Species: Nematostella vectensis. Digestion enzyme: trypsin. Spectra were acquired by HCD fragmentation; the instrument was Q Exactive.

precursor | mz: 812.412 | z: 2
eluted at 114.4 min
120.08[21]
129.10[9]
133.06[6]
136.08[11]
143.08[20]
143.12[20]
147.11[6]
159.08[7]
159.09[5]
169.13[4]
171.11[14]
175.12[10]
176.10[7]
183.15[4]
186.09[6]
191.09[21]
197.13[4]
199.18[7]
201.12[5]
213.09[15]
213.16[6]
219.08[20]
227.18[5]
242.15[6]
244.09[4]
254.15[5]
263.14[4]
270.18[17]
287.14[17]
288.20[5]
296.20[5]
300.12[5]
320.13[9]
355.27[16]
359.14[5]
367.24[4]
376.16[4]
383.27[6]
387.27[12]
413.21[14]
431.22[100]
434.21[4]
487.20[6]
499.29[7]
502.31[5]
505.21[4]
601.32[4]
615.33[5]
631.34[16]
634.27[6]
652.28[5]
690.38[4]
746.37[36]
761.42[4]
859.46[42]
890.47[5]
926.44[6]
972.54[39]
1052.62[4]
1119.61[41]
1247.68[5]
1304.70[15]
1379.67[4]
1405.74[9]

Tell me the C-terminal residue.
The residue is arginine (R).

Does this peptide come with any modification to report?
None.

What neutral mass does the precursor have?
That works out to 1622.809 Da: (m/z − 1.00728) × 2.

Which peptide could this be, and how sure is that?
SMTGQFLIDEDVLR
Conf.: 99%
Not ruled out: none in contention

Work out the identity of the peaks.
175.12: y1 +R | 288.20: y2 +L | 387.27: y3 +V | 631.34: y5 +ED | 746.37: y6 +D | 859.46: y7 +I | 972.54: y8 +L | 1119.61: y9 +F | 1247.68: y10 +Q | 1304.70: y11 +G | 1405.74: y12 +T | 219.08: b2 +SM | 320.13: b3 +T | 505.21: b5 +GQ | 652.28: b6 +F | 615.33: y10-H2O++ | 359.14: b4-H2O | 487.20: b5-H2O | 634.27: b6-H2O | 191.09: a2 | 159.08: TG internal | 186.09: GQ internal | 199.18: LI-CO internal | 213.16: VL internal | 227.18: LI internal | 287.14: TGQ internal | 434.21: TGQF internal | 502.31: QFLI internal | 120.08: imm F

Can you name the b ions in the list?
b2, b3, b5 and b6.